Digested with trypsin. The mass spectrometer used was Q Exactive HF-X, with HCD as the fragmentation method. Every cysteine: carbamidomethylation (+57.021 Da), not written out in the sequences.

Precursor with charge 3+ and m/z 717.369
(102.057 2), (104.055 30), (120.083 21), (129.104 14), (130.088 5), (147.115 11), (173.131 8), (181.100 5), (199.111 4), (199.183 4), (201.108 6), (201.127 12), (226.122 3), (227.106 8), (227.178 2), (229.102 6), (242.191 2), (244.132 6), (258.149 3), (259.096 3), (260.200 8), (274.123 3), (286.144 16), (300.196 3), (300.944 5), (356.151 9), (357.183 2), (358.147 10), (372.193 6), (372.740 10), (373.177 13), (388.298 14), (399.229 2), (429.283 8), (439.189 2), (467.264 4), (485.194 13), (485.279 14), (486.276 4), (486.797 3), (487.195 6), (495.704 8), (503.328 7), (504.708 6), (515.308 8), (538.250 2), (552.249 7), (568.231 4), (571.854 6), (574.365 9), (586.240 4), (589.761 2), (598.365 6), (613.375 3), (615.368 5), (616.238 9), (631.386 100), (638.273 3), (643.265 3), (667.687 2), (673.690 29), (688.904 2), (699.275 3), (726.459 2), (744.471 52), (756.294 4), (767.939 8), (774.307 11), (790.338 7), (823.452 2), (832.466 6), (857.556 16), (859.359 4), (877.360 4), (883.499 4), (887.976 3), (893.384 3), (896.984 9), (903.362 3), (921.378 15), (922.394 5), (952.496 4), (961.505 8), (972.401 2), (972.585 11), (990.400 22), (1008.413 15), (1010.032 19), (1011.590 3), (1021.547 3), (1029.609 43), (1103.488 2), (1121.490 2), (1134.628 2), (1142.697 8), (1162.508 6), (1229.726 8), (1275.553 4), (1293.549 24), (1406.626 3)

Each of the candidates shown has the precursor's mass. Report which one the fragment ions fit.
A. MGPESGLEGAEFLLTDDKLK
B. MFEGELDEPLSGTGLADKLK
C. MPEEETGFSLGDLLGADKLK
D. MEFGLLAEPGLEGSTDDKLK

C (MPEEETGFSLGDLLGADKLK).

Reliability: 99%
Ion assignments:
102.06 Imm-E
104.06 Imm-M
120.08 Imm-F
129.10 y1-H2O
130.09 y1-NH3
147.12 y1
173.13 int SL-CO
199.11 int PE-CO
199.18 int LL-CO
201.11 a2
201.13 int SL
227.11 int PE
227.18 int LL
229.10 b2
242.19 y2-H2O
244.13 int DK
258.15 int SLG
259.10 int EE
260.20 y2
286.14 int LGD
356.15 int PEE
357.18 int LGAD
358.15 b3
372.19 int GADK
372.74 y7^2
373.18 int SLGD
388.30 y3
399.23 int LGDL
429.28 y8^2
485.19 int PEEE
486.80 y9^2
487.20 b4
503.33 y4
515.31 y10^2
571.85 y11^2
574.37 y5
586.24 int PEEET
613.38 y6-H2O
615.37 y12^2
616.24 b5
631.39 y6
643.27 int PEEETG
673.69 y19^3
688.90 y13^2
699.28 b6-H2O
726.46 y7-H2O
744.47 y7
756.29 b7-H2O
767.94 y15^2
774.31 b7
823.45 y16-H2O^2
832.47 y16^2
857.56 y8
887.98 y17-H2O^2
893.38 a8
896.98 y17^2
903.36 b8-H2O
921.38 b8
952.50 y18-H2O^2
961.51 y18^2
972.59 y9
990.40 b9-H2O
1008.41 b9
1010.03 y19^2
1011.59 y10-H2O
1029.61 y10
1103.49 b10-H2O
1121.49 b10
1142.70 y11
1229.73 y12
1293.55 b12
1406.63 b13